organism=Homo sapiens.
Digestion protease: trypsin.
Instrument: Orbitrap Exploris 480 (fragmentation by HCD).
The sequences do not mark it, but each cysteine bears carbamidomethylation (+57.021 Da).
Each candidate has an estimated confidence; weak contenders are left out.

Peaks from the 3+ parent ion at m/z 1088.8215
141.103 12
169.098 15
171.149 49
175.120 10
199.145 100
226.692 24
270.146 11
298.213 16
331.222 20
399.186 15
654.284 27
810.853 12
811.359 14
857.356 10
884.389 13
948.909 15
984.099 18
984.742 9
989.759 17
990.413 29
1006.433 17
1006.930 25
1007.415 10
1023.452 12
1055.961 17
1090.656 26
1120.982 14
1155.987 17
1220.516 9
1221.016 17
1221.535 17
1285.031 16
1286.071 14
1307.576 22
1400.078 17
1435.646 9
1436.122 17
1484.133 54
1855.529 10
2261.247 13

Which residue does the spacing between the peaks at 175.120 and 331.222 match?
gap=156.102; residue=arginine (R); residue mass=156.101

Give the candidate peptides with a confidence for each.
VVVPATEEEAEVDEFPTDGEMSAQEEDRR - confident

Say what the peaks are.
int PA-CO 141.103, int PA 169.098, a2 171.149, y1 175.120, b2 199.145, int PAT 270.146, b3 298.213, y2 331.222, int PATE 399.186, y11^2 654.284, y14^2 810.853, y14^2+i 811.359, y15^2 884.389, y16^2 948.909, y26^3 989.759, y17^2 1006.433, y17^2+i 1006.930, y18^2 1055.961, y20^2 1155.987, y21^2 1220.516, y21^2+i 1221.016, y22^2 1285.031, y11 1307.576, y24^2 1400.078, y26^2 1484.133